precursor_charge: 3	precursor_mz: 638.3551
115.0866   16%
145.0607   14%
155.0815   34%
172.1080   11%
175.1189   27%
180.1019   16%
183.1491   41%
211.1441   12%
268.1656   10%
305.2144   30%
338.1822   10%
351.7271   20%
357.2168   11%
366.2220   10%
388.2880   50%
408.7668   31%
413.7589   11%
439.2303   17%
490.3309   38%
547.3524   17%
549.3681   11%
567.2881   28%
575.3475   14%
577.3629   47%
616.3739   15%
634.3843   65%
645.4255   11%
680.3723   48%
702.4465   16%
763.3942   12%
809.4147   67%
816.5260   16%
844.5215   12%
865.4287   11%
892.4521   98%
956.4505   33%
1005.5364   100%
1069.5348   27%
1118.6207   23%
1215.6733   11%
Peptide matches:
1) SGK[+304.2071]GPILM[+15.9949]ELQTYR (prob. 99%)
Calculated monoisotopic mass: 1912.0413 Da | Precursor error: +1.1 ppm | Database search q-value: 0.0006 | From protein: Pyruvate dehydrogenase E1 component subunit alpha, somatic form, mitochondrial (Pdha1, P35486) | Protein positions: 275-288 | Precursor neutral mass: 1912.043 Da | Residues whose order the peaks leave open: S1-G2
Fragment annotation: {"1005.54": "y8-64", "892.45": "y7-64", "809.41": "y6", "634.38": "b4", "680.37": "y5", "577.36": "b3", "183.15": "int. PI-28", "490.33": "int. GK[+304.2071]", "155.08": "int. GP", "956.45": "y7", "305.21": "intact tag", "567.29": "y4", "1069.53": "y8", "175.12": "y1", "1118.62": "y9-64", "547.35": "int. GK[+304.2071]G", "439.23": "y3", "816.53": "a6", "616.37": "b4-18", "145.06": "b2", "844.52": "b6", "211.14": "int. PI", "357.22": "b5-18^2", "549.37": "a3", "413.76": "b6-18^2", "1215.67": "b9-18", "338.18": "y2", "268.17": "int. GPI", "366.22": "b5^2"}

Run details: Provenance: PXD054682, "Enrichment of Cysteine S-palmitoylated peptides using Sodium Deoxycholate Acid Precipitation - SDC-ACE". Species in the dataset: Acyrthosiphon pisum and Mus musculus. Conditions of this sample: material: tissue membrane protein fraction (pooled TMT mix of six tissues); tmt channels: kidney, heart, brain, liver, brown adipose tissue, white adipose tissue (2 replicates each), tissue mixture; extract: SDC-ACE enriched de-palmitoylated peptides; method: TMTpro labelling, high pH RP fractionation, Orbitrap Exploris 480, HCD; fraction: high pH fraction 04. Proteolytic enzyme: trypsin. How were the ions fragmented? By HCD.